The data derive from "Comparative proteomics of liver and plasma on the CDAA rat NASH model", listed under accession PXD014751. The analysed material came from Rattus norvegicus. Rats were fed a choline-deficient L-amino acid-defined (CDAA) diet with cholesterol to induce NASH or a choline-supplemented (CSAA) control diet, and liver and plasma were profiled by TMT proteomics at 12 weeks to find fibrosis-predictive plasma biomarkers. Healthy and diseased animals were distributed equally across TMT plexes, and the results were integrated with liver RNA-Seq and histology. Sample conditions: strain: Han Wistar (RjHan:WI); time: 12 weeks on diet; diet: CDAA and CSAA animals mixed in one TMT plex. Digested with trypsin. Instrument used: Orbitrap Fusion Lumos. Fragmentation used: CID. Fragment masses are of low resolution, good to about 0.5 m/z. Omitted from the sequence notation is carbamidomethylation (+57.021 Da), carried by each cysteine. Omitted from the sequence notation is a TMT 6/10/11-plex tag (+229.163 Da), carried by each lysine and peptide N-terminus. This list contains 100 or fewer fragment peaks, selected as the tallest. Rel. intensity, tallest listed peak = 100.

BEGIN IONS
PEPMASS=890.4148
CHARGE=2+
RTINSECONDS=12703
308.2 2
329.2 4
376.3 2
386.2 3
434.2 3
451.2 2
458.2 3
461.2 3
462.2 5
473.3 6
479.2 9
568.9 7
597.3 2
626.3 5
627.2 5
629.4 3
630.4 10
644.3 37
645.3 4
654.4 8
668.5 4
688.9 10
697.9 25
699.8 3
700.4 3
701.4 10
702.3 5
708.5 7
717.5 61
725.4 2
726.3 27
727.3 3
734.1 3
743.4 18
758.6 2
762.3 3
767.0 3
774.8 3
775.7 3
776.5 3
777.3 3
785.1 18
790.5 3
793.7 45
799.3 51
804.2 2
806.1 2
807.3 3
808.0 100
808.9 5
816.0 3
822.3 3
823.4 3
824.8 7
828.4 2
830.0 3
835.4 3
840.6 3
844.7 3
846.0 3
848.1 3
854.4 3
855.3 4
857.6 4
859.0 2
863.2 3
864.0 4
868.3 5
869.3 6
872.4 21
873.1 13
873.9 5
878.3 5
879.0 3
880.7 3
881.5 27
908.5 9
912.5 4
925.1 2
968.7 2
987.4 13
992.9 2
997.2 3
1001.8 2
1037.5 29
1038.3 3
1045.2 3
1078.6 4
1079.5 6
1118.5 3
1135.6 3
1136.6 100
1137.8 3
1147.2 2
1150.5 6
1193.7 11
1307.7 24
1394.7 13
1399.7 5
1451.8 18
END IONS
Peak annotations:
329.2 → y2+ +YF
386.2 → y3+ +G
473.3 → y4+ +S
644.3 → y6+ +GN
743.4 → y7+ +V
872.4 → y8+ +E
987.4 → y9+ +D
1150.5 → y10+ +Y
458.2 → b2+ +LD
630.4 → b4+ +TA
908.5 → b6+ +YD
1037.5 → b7+ +E
1136.6 → b8+ +V
1193.7 → b9+ +G
1307.7 → b10+ +N
1394.7 → b11+ +S
1451.8 → b12+ +G
626.3 → y6-H2O+
725.4 → y7-H2O+
726.3 → y7-NH3+
854.4 → y8-H2O+
1118.5 → b8-H2O+
881.5 → precursor-H2O++
645.3 → y6+ isotope
727.3 → y7-NH3+ isotope
1038.3 → b7+ isotope
1137.8 → b8+ isotope
Peptide call: LDTAYDEVGNSGYF (0.99)
Formula: C77[13C]4H115N16[15N]O28
Calculated monoisotopic mass: 1778.8202 Da
Precursor error: -2.9 ppm
Bonds covered: 10 of 13
Protein match: Dipeptidyl peptidase 1 (Ctsc, P80067)